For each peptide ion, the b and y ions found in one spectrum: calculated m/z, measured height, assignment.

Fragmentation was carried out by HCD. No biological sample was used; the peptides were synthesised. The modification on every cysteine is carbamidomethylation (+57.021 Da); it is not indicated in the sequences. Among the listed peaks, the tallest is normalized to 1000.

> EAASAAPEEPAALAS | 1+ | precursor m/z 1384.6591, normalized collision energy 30
201.087 = 69 "b(2)"
272.124 = 129 "b(3)"
290.171 = 9 "y(3)"
359.156 = 88 "b(4)"
361.208 = 30 "y(4)"
430.193 = 285 "b(5)"
501.230 = 425 "b(6)"
529.298 = 1000 "y(6)"
598.283 = 55 "b(7)"
658.341 = 107 "y(7)"
727.326 = 78 "b(8)"
856.368 = 186 "b(9)"
884.436 = 736 "y(9)"
953.421 = 22 "b(10)"
955.473 = 135 "y(10)"
1024.458 = 49 "b(11)"
1095.495 = 77 "b(12)"
1208.579 = 47 "b(13)"
1279.616 = 15 "b(14)"

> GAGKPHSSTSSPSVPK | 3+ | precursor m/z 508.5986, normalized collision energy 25
129.066 = 193 "b(2)"
147.113 = 48 "y(1)"
186.087 = 52 "b(3)"
244.166 = 1000 "y(2)"
264.163 = 51 "y(5)^2"
274.651 = 167 "b(6)^2"
318.167 = 359 "b(7)^2"
361.683 = 236 "b(8)^2"
401.719 = 30 "y(8)^2"
412.206 = 143 "b(9)^2"
455.723 = 70 "b(10)^2"
488.751 = 52 "y(10)^2"
499.239 = 149 "b(11)^2"
527.319 = 232 "y(5)"
548.294 = 256 "b(6)"
557.280 = 31 "y(11)^2"
591.281 = 203 "b(13)^2"
605.807 = 298 "y(12)^2"
614.351 = 158 "y(6)"
640.815 = 325 "b(14)^2"
698.365 = 748 "y(14)^2"
701.383 = 257 "y(7)"
802.430 = 208 "y(8)"
889.463 = 145 "y(9)"
976.495 = 67 "y(10)"
997.470 = 51 "b(11)"

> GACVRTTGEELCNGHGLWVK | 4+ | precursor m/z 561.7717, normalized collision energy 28
129.066 = 218 "b(2)"
147.113 = 230 "y(1)"
246.181 = 57 "y(2)"
289.096 = 106 "b(3)"
370.216 = 29 "y(6)^2"
395.206 = 24 "y(10)^3"
398.727 = 32 "y(7)^2"
432.261 = 33 "y(3)"
455.748 = 82 "y(8)^2"
500.242 = 148 "y(13)^3"
535.764 = 199 "y(9)^2"
592.306 = 199 "y(10)^2"
602.366 = 83 "y(5)"
619.641 = 199 "y(16)^3"
652.663 = 540 "y(17)^3"
656.827 = 157 "y(11)^2"
699.991 = 114 "b(19)^3"
706.007 = 1000 "y(18)^3"
721.348 = 33 "y(12)^2"
739.425 = 37 "y(6)"
749.859 = 248 "y(13)^2"
800.383 = 38 "y(14)^2"
910.489 = 91 "y(8)"
932.425 = 31 "b(9)"
1070.520 = 72 "y(9)"